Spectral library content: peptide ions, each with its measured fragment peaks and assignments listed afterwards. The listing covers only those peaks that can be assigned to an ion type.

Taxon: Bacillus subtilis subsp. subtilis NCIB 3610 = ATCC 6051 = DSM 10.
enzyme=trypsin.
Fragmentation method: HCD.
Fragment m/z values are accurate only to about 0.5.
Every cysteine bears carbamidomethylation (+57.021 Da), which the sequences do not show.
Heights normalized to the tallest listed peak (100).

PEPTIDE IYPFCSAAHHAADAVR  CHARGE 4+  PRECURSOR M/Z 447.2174
249.15 (60) = a2
259.11 (13) = b2-H2O
277.16 (100) = b2
345.23 (11) = y3
370.32 (16) = y7²⁺
419.27 (11) = b11³⁺
430.16 (10) = y8-NH3²⁺ or y8-H2O²⁺
438.70 (13) = y8²⁺
460.12 (6) = y4
474.39 (6) = y9²⁺
509.84 (6) = y10²⁺
531.24 (9) = y5
553.35 (13) = y11²⁺
602.24 (18) = y6
603.31 (5) = y6+i
633.23 (17) = y12²⁺
707.10 (27) = y13²⁺
739.26 (21) = y7
Estimated confidence: 0.99

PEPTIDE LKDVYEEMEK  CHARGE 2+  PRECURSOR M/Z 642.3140
225.17 (9) = b2-NH3
242.23 (26) = b2
258.18 (22) = y2-H2O
276.12 (14) = y2
310.14 (9) = b5²⁺
357.18 (23) = b3
407.20 (31) = y3
456.08 (7) = b4
518.19 (9) = y4-H2O
536.11 (24) = y4
537.13 (7) = y4+i
585.89 (42) = y9²⁺
665.25 (26) = y5
828.19 (42) = y6
829.20 (11) = y6+i
927.29 (25) = y7
928.30 (11) = y7+i
1042.35 (100) = y8
1043.39 (33) = y8+i
Estimated confidence: 0.99